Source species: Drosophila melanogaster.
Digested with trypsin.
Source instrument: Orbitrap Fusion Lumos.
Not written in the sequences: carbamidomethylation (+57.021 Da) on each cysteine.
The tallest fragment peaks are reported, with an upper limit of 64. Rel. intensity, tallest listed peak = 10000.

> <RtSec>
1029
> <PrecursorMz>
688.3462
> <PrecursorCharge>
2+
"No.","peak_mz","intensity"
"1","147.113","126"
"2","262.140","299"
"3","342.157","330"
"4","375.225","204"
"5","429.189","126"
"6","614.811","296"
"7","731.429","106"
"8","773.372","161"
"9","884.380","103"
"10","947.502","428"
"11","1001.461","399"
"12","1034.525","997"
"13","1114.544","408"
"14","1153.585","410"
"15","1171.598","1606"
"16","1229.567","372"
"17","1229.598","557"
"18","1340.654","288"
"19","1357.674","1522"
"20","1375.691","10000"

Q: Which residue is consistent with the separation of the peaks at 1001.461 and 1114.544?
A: gap=113.083; residue=leucine or isoleucine (L/I); residue mass=113.084

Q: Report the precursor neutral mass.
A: A neutral mass of 1374.678 Da follows from (m/z − 1.00728) × 2.

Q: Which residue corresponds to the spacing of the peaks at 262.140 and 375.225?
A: The spacing comes out at 113.085. That corresponds to leucine or isoleucine (L/I), residue mass 113.084.

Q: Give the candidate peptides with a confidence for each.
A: {"FGHSSEKEVLDK": "99%"}

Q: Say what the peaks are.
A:
mz,ion
147.113,y1
262.140,y2
375.225,y3
731.429,y6
947.502,y8
1034.525,y9
1171.598,y10
614.811,y11++
342.157,b3
429.189,b4
773.372,b7
1001.461,b9
1114.544,b10
1229.567,b11
1153.585,y10-H2O
884.380,b8-H2O
1375.691,precursor

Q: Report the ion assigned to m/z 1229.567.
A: At m/z 1229.567 the ion is b11, which denotes the first 11 residues (FGHSSEKEVLD), charge 1+.

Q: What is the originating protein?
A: Protein disulfide-isomerase (Q9TWZ1), residues 182 to 193; the same sequence is also encoded elsewhere (other genes: 1).